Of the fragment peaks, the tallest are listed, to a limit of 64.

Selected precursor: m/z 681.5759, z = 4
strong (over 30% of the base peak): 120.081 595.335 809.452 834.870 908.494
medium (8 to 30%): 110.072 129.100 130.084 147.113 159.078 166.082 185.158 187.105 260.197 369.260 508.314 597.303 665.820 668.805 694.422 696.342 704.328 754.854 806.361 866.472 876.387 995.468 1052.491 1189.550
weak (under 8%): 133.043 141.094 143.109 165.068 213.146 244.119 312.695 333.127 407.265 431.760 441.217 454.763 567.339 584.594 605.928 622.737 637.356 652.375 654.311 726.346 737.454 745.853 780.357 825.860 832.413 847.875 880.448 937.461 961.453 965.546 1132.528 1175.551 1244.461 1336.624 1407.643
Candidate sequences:
* LVRPEVDVM(ox)C(cam)TAFH(cam)DNEETFLK | 45%
* LVRPEVDVM(ox)C(cam)TAFHDNE(cam)ETFLK | 20%
* LVRPEVDVM(ox)C(cam)TAFHD(cam)NEETFLK | 10%
The site of the modification is ambiguous.
Neutral mass: 2722.274 Da
Marked peaks under the best match:
147.113 y1
260.197 y2
407.265 y3
508.314 y4
637.356 y5
880.448 y7
995.468 y8
1189.550 y9
1336.624 y10
668.805 y10²⁺
1407.643 y11
704.328 y11²⁺
754.854 y12²⁺
834.870 y13²⁺
605.928 y14³⁺
369.260 b3
694.422 b6
809.452 b7
454.763 b8²⁺
129.100 y1-H2O
130.084 y1-NH3
745.853 y12-H2O²⁺
825.860 y13-H2O²⁺
110.072 Imm-H
120.081 Imm-F
133.043 Imm-C(cam)

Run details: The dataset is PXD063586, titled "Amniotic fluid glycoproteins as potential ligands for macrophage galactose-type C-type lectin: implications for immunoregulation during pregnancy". Taxon: Homo sapiens. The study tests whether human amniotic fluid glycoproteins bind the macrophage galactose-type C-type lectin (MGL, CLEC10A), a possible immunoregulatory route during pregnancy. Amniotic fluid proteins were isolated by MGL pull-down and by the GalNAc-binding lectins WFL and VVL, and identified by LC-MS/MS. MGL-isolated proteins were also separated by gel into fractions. Sample details: material: amniotic fluid. The protease here was trypsin. Instrument used: Orbitrap Exploris 480.